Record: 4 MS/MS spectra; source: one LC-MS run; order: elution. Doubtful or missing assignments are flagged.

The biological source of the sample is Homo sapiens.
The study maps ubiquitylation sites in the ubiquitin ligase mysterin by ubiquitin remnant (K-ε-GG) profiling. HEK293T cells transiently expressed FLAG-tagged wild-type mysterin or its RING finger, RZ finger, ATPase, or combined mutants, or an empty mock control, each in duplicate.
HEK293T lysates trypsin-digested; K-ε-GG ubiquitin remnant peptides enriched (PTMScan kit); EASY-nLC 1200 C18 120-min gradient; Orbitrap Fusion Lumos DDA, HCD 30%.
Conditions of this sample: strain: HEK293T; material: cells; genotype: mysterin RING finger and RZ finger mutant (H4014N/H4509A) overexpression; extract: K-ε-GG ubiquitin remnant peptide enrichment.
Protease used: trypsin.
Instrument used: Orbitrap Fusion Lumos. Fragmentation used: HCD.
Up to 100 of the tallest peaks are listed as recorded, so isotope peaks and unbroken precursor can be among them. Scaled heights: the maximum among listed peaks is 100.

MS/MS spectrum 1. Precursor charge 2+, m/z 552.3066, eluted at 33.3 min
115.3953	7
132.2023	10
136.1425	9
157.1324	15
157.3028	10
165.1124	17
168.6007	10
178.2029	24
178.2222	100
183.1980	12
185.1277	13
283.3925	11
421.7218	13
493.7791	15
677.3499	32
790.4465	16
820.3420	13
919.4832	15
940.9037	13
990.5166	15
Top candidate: LAELSK(gg)SNK
How sure: 70%
Other possibilities: LAELSKSNK(gg), probability 25%
Same sequence; the site is what is uncertain.
Identified fragments (best match):
a2: 157.13
b2: 185.13
y5: 677.35
y6: 790.45
y7: 919.48
y8: 990.52

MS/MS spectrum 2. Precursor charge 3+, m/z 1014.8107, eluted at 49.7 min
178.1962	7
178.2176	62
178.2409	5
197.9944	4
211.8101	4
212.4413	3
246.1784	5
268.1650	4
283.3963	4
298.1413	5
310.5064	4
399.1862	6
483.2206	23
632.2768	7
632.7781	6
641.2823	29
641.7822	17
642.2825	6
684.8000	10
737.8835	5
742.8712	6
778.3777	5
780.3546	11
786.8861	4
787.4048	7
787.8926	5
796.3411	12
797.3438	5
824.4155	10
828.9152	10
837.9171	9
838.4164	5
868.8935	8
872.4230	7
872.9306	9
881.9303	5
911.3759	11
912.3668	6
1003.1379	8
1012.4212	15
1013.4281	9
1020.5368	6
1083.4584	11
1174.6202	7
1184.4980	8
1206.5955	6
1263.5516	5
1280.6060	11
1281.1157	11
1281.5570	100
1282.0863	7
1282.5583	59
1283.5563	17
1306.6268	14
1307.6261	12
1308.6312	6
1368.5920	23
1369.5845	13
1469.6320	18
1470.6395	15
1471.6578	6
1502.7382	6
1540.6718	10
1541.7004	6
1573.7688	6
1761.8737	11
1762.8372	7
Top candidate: (pyro)-QEK(gg)PAEKPAETPVATSPTATDSTSGDSSR
How sure: 90%
PTMs: cyclisation to pyroglutamate on the N-terminus and a diglycine remnant of ubiquitin on K3
Calculated mass: 3041.4061 Da
Mass error: +1.4 ppm
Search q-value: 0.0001
Identified fragments:
internal-PVA: 268.17
internal-PAE: 298.14
internal-PAET: 399.19
b3: 483.22
y13-H2O++: 632.28
y13-H2O++ M+1: 632.78
y13++: 641.28
y13++ M+1: 641.78
y13++ M+2: 642.28
y14++: 684.80
b13-H2O++: 742.87
b6: 780.35
b14++: 787.40
y8: 796.34
y8 M+1: 797.34
b15-H2O++: 828.92
b15++: 837.92
b15++ M+1: 838.42
y18++: 868.89
b16-H2O++: 872.42
b16-NH3++: 872.93
y9: 911.38
y10: 1012.42
y10 M+1: 1013.43
y11: 1083.46
y12: 1184.50
y13-H2O: 1263.55
y26++: 1280.61
y26++ M+1: 1281.12
y13: 1281.56
y13 M+1: 1282.56
y13 M+2: 1283.56
b11: 1306.63
b11 M+1: 1307.63
b11 M+2: 1308.63
y14: 1368.59
y14 M+1: 1369.58
y15: 1469.63
y15 M+1: 1470.64
b13: 1502.74
y16: 1540.67
b14: 1573.77
b16: 1761.87

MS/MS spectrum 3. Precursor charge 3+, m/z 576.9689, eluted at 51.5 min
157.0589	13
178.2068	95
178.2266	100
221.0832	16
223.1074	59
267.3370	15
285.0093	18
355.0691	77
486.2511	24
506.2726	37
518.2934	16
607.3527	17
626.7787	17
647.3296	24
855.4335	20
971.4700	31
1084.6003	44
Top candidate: SDQWKPLNLEEK(gg)K
How sure: 90%
PTMs: a diglycine remnant of ubiquitin on K12
Calculated mass: 1727.8842 Da
Mass error: +0.4 ppm
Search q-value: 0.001
Identified fragments:
y3: 518.29
y4: 647.33
b7: 855.43
y8: 1084.60

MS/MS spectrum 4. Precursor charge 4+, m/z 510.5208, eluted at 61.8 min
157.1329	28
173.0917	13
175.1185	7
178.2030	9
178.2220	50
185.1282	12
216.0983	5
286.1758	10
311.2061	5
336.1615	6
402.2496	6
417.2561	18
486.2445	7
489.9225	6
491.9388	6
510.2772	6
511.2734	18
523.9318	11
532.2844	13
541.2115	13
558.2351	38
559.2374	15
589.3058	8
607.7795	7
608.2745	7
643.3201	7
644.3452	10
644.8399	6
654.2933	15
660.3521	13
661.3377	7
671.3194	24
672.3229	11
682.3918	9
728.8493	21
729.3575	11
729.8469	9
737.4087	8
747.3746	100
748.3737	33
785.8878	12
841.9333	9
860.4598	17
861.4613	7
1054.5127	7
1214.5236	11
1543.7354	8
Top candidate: ALTALLK(gg)C(cam)GAEDHVEAVK
How sure: 90%
PTMs: a diglycine remnant of ubiquitin on K7 and carbamidomethylation on C8
Calculated mass: 2038.0517 Da
Mass error: +1.2 ppm
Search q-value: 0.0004
Identified fragments:
a2: 157.13
b2: 185.13
b3: 286.18
y12+++: 486.24
y13+++: 523.93
y11++: 607.78
y6: 682.39
y12++: 728.85
y12++ M+1: 729.36
y14++: 841.93
y10: 1054.51
y11: 1214.52